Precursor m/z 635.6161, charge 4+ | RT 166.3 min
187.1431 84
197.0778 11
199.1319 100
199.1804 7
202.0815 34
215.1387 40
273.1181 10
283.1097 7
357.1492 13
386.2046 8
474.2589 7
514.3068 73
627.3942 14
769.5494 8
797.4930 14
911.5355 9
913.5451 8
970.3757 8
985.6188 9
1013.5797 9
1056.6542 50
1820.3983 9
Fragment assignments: y4 at 514.3068; y5 +L at 627.3942; y7 +GL at 797.4930; y8 +N at 911.5355; y16 2+ at 913.5451; b2 +NS at 202.0815; b3 +A at 273.1181; b4 +L at 386.2046; b19 2+ at 1013.5797
Plausible peptides:
1. NSALQSLNALKDLFLNGLLPNRK (0.90)
PTMs: none; Elemental formula: C113H191N33O33; Matched intensity: 34%; Backbone bonds with an ion: 8 of 22; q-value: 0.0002; Stretches of unproven order: N1-S2, Q5-L7, N8-L15, G17-L18, P20-K23

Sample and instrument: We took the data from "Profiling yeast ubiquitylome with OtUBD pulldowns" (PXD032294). Sample organism: Saccharomyces cerevisiae. Sample details: material: whole cell lysate, affinity pulldown eluate; medium: YPD; time: mid-exponential phase. Proteolytic enzyme: trypsin. Which instrument? Q Exactive.